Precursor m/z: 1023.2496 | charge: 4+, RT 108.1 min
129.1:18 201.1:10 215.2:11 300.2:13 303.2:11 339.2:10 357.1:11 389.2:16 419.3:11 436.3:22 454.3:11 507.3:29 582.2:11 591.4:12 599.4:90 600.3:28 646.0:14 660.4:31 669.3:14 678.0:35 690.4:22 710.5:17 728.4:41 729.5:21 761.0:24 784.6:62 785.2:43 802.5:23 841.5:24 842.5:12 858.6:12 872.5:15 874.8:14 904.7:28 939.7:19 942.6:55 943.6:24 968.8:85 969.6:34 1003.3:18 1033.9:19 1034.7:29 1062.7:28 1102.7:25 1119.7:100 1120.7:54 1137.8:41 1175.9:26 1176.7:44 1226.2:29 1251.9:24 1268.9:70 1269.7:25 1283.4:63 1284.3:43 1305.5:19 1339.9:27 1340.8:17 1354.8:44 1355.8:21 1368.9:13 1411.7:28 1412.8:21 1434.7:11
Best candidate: unknown

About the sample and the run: This sample is of Mus musculus origin. Enzyme used for proteolysis: trypsin. Instrument used: Orbitrap Fusion. Fragmentation used: HCD. Fragment masses are of low resolution, good to about 0.5 m/z.